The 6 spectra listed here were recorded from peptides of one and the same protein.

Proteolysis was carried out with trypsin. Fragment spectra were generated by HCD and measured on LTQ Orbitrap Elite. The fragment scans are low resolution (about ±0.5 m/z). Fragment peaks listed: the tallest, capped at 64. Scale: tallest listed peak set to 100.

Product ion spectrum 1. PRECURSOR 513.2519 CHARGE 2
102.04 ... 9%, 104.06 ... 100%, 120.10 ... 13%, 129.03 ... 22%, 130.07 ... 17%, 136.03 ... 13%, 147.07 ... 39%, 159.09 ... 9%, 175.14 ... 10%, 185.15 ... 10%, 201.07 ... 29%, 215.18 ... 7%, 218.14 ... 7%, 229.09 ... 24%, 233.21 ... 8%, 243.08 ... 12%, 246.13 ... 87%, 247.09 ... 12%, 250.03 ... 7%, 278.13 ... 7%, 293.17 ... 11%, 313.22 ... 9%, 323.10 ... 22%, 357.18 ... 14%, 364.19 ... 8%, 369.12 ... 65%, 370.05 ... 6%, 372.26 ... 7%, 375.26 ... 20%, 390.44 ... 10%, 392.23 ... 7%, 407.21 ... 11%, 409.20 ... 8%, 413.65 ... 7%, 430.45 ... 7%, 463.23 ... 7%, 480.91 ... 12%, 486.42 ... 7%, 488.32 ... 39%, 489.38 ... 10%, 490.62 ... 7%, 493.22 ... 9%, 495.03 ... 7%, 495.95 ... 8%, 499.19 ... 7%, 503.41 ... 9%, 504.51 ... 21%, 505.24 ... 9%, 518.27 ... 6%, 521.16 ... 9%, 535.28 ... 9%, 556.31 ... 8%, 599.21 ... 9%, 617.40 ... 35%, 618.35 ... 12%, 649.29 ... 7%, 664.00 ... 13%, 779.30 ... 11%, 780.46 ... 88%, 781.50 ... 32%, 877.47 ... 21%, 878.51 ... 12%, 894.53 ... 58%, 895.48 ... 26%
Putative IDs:
1) MNYEIEVK (very strong)
Identified fragments:
mz,ion
136.03,imm(Y)
147.07,y1
218.14,a2
229.09,b2-NH3
246.13,b2 or y2
375.26,y3
392.23,b3-NH3
409.20,b3
488.32,y4
489.38,y4 iso1
504.51,precursor-H2O++
521.16,b4-NH3
617.40,y5
618.35,y5 iso1
780.46,y6
781.50,y6 iso1
877.47,y7-NH3
878.51,y7-NH3 iso1
894.53,y7
895.48,y7 iso1

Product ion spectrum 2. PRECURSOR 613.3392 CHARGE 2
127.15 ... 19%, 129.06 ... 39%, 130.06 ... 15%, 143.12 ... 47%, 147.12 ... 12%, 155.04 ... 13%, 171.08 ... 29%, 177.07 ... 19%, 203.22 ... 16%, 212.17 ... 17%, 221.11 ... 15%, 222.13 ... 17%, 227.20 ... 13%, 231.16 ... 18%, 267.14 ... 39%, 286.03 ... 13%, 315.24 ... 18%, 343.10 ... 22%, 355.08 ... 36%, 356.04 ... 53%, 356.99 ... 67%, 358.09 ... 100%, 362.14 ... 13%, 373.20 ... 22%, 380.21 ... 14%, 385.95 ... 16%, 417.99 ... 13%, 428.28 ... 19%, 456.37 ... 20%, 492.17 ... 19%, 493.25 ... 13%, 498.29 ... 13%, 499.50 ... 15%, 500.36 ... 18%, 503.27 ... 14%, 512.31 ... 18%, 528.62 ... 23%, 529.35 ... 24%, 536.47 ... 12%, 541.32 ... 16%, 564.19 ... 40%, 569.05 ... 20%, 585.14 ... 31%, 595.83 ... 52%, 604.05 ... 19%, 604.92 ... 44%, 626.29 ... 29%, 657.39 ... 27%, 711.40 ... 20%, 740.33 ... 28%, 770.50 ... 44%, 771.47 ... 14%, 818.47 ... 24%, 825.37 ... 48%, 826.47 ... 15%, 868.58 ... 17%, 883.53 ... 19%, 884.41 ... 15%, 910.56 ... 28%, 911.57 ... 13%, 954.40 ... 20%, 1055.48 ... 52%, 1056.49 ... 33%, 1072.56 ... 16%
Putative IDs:
1) GPGMILKGNPNK (very strong)
Identified fragments:
mz,ion
127.15,a2
129.06,y1-H2O
147.12,y1
155.04,b2
212.17,b3
315.24,a4
343.10,b4
358.09,y3
385.95,y7++
428.28,a5
456.37,b5
512.31,y5-NH3
529.35,y5
536.47,y10++
585.14,y11++
657.39,y6
770.50,y7
771.47,y7 iso1
868.58,b9
883.53,y8

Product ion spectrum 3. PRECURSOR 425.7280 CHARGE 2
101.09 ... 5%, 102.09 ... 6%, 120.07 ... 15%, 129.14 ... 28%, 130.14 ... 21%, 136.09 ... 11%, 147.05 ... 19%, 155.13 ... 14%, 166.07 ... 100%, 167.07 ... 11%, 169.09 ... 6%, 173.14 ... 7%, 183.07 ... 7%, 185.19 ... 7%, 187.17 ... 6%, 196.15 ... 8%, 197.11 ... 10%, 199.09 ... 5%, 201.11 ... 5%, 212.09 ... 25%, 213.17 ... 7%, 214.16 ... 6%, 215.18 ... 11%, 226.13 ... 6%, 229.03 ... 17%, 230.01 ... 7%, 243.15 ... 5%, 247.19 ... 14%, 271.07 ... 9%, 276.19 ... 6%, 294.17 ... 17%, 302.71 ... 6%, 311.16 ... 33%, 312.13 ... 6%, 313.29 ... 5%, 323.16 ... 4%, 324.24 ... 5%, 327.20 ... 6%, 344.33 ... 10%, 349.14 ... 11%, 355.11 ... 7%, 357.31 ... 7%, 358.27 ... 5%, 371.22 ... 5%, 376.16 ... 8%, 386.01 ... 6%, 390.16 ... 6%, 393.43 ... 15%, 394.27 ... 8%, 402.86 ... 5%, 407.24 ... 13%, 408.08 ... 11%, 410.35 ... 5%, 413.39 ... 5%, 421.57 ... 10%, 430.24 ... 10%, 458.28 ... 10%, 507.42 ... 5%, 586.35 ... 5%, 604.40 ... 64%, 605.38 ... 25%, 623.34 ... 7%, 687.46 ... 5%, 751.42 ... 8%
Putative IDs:
1) VM(ox)PNVFK (very strong)
Identified fragments:
mz,ion
120.07,imm(F)
129.14,y1-H2O
147.05,y1
229.03,b2-H2O
247.19,b2
276.19,y2-H2O
294.17,y2
344.33,b3
393.43,y3
458.28,b4
507.42,y4
604.40,y5
605.38,y5 iso1
687.46,b6-NH3
751.42,y6

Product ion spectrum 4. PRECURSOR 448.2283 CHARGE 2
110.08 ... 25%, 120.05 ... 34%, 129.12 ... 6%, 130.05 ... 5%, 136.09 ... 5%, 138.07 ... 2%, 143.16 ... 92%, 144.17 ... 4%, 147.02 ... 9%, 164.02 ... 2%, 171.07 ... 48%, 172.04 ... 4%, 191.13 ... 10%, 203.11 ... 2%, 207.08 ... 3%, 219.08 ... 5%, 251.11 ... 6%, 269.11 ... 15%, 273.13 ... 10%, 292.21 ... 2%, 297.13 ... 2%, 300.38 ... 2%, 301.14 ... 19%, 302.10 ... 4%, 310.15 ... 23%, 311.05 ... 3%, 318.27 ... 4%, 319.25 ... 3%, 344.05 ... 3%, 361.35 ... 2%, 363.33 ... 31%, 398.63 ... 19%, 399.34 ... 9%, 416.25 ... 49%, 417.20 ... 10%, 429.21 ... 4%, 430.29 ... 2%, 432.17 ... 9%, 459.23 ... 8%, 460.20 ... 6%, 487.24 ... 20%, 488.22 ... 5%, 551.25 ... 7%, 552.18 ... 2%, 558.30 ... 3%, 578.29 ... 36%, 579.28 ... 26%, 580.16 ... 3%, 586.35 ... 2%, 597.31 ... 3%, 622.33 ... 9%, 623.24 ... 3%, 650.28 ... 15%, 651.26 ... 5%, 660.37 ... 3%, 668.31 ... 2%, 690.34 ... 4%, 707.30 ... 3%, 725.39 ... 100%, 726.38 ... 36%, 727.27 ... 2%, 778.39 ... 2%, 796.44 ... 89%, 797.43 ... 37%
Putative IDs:
1) VAFMHYK (very strong)
Identified fragments:
mz,ion
110.08,imm(H)
120.05,imm(F)
129.12,y1-H2O
136.09,imm(Y)
143.16,a2
147.02,y1
171.07,b2
292.21,y2-H2O
301.14,b3-NH3
310.15,y2
318.27,b3
363.33,y5++
398.63,y6++
429.21,y3-H2O
558.30,a5
578.29,y4
586.35,b5
707.30,y5-H2O
725.39,y5
726.38,y5 iso1
778.39,y6-H2O
796.44,y6
797.43,y6 iso1

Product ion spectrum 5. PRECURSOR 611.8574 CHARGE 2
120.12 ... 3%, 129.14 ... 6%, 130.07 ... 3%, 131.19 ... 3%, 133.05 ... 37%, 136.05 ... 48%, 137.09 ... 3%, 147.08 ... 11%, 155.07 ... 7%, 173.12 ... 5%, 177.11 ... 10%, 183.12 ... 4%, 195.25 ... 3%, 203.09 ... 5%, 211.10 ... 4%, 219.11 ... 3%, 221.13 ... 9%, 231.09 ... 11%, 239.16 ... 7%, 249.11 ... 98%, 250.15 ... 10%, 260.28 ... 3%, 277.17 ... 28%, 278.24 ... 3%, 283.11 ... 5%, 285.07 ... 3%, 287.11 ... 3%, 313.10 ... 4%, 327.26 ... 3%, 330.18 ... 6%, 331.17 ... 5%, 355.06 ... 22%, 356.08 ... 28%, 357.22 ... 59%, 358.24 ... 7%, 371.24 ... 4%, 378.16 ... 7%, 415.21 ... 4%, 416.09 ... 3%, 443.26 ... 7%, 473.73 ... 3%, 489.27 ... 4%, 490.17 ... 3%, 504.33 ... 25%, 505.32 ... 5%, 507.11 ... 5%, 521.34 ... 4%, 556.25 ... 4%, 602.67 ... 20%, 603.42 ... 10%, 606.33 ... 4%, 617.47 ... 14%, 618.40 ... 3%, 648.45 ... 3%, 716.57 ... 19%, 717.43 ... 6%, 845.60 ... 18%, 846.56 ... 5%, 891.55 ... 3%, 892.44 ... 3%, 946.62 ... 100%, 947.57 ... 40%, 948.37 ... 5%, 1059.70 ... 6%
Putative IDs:
1) YITEVLFPIK (very strong)
Identified fragments:
mz,ion
120.12,imm(F)
129.14,y1-H2O
147.08,y1
249.11,a2
260.28,y2
277.17,b2
357.22,y3
358.24,y3 iso1
378.16,b3
489.27,b4-H2O
504.33,y4
505.32,y4 iso1
602.67,precursor-H2O++
606.33,b5
617.47,y5
618.40,y5 iso1
716.57,y6
717.43,y6 iso1
845.60,y7
846.56,y7 iso1
946.62,y8
947.57,y8 iso1
1059.70,y9

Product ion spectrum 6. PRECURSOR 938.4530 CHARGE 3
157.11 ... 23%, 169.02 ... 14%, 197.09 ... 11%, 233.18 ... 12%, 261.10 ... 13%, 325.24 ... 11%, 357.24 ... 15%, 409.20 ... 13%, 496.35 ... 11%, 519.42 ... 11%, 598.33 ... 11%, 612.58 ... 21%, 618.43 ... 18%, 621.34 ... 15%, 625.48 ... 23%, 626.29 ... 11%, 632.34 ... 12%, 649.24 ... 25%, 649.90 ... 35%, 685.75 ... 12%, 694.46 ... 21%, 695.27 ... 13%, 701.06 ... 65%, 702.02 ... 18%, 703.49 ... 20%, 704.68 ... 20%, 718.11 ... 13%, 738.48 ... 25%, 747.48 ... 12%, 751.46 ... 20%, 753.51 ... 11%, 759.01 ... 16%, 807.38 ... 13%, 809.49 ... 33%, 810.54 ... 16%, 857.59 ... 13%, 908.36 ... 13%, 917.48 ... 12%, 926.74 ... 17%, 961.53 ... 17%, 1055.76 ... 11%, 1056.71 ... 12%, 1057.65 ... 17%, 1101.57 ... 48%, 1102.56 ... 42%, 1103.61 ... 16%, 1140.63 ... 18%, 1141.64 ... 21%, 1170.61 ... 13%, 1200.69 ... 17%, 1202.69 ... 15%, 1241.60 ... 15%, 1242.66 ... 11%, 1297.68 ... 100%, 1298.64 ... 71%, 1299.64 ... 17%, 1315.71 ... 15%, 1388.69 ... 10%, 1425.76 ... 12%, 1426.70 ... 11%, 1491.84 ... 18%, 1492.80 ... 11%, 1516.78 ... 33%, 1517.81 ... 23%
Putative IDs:
1) AISATHIGPYETM(ox)QPVYEAIESYAR (very strong)
Identified fragments:
mz,ion
157.11,a2 or y1-H2O
325.24,b4-H2O
409.20,y3
496.35,y4
612.58,b12-H2O++
621.34,b12++
625.48,y5
626.29,y5 iso1
694.46,b7
738.48,y6
751.46,b8
759.01,b14++
807.38,b15++
809.49,y7
810.54,y7 iso1
1101.57,y9
1102.56,y9 iso1
1140.63,b11
1200.69,y10
1241.60,b12
1242.66,b12 iso1
1297.68,y11
1298.64,y11 iso1
1388.69,b13
1425.76,y12
1426.70,y12 iso1
1516.78,b14
1517.81,b14 iso1

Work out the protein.
Transcription activator effector binding (Ccel_3263, B8I0Z6, Ruminiclostridium cellulolyticum).

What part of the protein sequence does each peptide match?
MNYEIEVK (1-8), VAFMHYK (15-21), VMPNVFK (30-36), AISATHIGPYETMQPVYEAIESYAR (87-111), GPGMILKGNPNK (128-139), YITEVLFPIK (140-149).

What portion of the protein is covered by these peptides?
69 of 151 amino acid residues (46%).